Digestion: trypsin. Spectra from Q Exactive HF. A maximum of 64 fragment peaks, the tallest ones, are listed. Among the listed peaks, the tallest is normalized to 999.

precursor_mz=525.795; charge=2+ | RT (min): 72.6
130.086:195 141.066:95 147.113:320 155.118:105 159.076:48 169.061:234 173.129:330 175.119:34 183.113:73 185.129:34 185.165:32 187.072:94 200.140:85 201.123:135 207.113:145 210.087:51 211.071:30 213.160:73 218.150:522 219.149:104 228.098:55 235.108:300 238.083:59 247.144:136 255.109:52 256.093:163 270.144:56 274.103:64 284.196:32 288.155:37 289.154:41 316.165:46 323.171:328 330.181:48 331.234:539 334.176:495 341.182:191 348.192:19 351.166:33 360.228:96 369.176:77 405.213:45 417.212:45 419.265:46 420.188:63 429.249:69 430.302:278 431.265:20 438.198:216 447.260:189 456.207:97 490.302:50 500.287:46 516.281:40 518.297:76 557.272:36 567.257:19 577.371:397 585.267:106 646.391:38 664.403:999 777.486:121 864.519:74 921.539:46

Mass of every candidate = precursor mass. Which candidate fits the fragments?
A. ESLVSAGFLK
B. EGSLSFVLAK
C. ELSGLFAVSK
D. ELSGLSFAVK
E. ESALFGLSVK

Choice B (EGSLSFVLAK). b and y ions that find a matching peak: 2 for A, 11 for B, 3 for C, 3 for D and 2 for E.

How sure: 0.99
Identified fragments:
| m/z | ion |
|---|---|
| 130.086 | y1-NH3 |
| 147.113 | y1 |
| 159.076 | a2 |
| 169.061 | b2-H2O |
| 185.129 | int. LA |
| 185.165 | int. VL-CO |
| 187.072 | b2 |
| 200.140 | y2-H2O |
| 201.123 | y2-NH3 |
| 207.113 | int. SF-CO |
| 213.160 | int. VL |
| 218.150 | y2 |
| 219.149 | int. FV-CO |
| 235.108 | int. SF |
| 247.144 | int. FV |
| 256.093 | b3-H2O |
| 270.144 | int. SLS-H2O |
| 274.103 | b3 |
| 284.196 | int. VLA |
| 288.155 | int. SLS |
| 316.165 | int. SFV-H2O |
| 330.181 | int. LSF-H2O |
| 331.234 | y3 |
| 334.176 | int. SFV |
| 348.192 | int. LSF |
| 360.228 | int. FVL |
| 369.176 | b4-H2O |
| 430.302 | y4 |
| 431.265 | int. FVLA |
| 447.260 | int. LSFV |
| 456.207 | b5-H2O |
| 577.371 | y5 |
| 646.391 | y6-H2O |
| 664.403 | y6 |
| 777.486 | y7 |
| 864.519 | y8 |
| 921.539 | y9 |